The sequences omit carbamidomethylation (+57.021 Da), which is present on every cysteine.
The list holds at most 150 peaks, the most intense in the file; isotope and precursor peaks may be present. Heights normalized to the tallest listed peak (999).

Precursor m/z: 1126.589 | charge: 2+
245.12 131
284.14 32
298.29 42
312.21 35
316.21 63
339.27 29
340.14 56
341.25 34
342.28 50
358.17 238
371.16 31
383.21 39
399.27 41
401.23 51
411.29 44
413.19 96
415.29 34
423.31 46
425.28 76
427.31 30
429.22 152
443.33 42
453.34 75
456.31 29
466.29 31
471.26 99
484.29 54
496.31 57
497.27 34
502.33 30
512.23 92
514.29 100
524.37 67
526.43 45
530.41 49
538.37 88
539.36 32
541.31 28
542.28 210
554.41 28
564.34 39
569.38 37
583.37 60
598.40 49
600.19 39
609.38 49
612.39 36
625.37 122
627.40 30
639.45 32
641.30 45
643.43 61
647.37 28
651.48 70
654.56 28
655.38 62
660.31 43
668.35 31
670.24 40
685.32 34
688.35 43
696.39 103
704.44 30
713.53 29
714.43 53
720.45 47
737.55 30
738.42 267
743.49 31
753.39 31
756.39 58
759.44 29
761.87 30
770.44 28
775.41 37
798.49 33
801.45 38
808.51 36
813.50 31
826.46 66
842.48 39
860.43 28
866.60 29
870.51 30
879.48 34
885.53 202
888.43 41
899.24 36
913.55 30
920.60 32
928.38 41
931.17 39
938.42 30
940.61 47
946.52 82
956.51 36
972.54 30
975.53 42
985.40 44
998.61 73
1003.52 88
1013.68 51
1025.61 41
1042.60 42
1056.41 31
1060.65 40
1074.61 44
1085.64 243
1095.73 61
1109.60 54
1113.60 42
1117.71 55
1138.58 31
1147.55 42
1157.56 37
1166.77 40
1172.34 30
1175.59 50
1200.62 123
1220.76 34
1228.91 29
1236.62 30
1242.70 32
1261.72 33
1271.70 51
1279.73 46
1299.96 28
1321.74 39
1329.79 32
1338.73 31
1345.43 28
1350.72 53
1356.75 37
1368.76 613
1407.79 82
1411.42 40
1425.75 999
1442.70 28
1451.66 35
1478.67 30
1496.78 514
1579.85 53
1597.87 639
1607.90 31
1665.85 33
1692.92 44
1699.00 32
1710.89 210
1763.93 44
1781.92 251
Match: EDLIALTAGPADSLFSLDYLK
Chance of being right: 99%
Chemical formula: C103H162N22O34
Calculated monoisotopic mass: 2251.1624 Da
Cleavages seen: 16 of 20
Observed mass: 2251.163 Da
Residues whose order the peaks leave open: E1-D2, F15-S16, Y19-K21
Assigned peaks:
y13: 1425.75
y15: 1597.87
y12: 1368.76
y14: 1496.78
y6 or b7-H2O: 738.42
y17: 1781.92
y9: 1085.64
b3: 358.17
y16: 1710.89
b5: 542.28
y7: 885.53
b2: 245.12
y10: 1200.62
a5: 514.29
b4: 471.26
y4: 538.37
y13-H2O: 1407.79
b4-H2O: 453.34
y8: 998.61
y5: 651.48
b5-H2O: 524.37
b6: 655.38
b7: 756.39
b3-H2O: 340.14
y15-H2O: 1579.85
y11: 1271.70
y6-H2O: 720.45
y3: 423.31
y16-H2O: 1692.92
y17-H2O: 1763.93
a4: 443.33
y4 M+1: 539.36
a6: 627.40
b13-H2O: 1236.62

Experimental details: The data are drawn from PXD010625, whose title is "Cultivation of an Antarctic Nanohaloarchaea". Sample details: run type: fraction series; organism: Candidatus Nanohaloarchaeum antarcticus with Halorubrum lacusprofundi (enrichment co-culture); material: cells (whole cell protein extract); extract: SDS-PAGE gel slice, in-gel trypsin digest; fraction: gel slice below 52 kDa. Protein cleavage by trypsin. The experiment used Orbitrap Fusion Lumos as its mass spectrometer. Fragment masses are of low resolution, good to about 0.5 m/z.